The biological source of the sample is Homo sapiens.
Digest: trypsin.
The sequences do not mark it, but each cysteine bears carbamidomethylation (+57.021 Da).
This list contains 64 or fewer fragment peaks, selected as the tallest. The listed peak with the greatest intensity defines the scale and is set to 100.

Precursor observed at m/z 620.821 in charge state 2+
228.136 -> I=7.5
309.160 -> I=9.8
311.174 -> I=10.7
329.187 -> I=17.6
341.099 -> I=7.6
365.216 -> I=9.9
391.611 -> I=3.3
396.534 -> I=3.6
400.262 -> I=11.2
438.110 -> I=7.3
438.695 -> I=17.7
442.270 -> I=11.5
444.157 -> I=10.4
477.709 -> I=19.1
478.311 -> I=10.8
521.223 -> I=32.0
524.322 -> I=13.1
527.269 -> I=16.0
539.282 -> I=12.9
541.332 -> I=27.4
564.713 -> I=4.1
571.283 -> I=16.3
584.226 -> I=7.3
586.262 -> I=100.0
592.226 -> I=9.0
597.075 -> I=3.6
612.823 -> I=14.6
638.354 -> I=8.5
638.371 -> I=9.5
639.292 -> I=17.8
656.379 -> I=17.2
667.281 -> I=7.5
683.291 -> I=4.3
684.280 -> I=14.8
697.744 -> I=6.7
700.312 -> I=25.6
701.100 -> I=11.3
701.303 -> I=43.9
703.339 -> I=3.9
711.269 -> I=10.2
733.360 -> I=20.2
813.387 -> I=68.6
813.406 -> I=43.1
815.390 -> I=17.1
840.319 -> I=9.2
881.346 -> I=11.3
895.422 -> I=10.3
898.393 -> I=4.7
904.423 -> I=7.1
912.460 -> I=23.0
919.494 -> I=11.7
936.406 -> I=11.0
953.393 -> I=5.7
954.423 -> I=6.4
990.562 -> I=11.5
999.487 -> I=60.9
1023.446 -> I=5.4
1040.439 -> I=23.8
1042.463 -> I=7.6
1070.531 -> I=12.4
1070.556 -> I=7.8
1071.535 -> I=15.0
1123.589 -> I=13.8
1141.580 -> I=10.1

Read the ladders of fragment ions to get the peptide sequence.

Precursor (2+) at m/z 620.821: neutral mass 1239.627 Da.

y series read C-terminus first; origin at water plus a proton (19.018):
y? 586.262: +567.244 = unidentified residues
y? 700.312: +114.050 = N
y? 813.387: +113.075 = L/I
y? 912.460: +99.073 = V
y? 999.487: +87.027 = S
y? 1070.531: +71.044 = A
y? 1141.580: +71.049 = A
Remainder from the last y ion to MH+: 99.05 = V

b series, N-terminal end first, starting from the mass of a proton (1.007):
b? 329.187: +328.180 = unidentified residues
b? 541.332: +212.145 = a mass that would fit L/I + V

These singly charged ions give only part of the sequence: VAASVLN<567.244>. L is written for L/I.

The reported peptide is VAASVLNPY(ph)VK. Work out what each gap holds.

567.244 = PY(ph)VK (calculated 567.246)
Peptide mass: 1239.626 Da (calculated).

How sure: very high
What each peak is: {"y4": 586.26, "y6": 813.39, "y8": 999.49, "b6": 541.33, "y5": 700.31, "y7": 912.46, "b4": 329.19, "y10^2+": 571.28, "y9 M+1": 1071.54, "y9": 1070.53, "b4-H2O": 311.17, "y7-NH3": 895.42, "y10": 1141.58, "b7-NH3": 638.35, "y5-NH3": 683.29}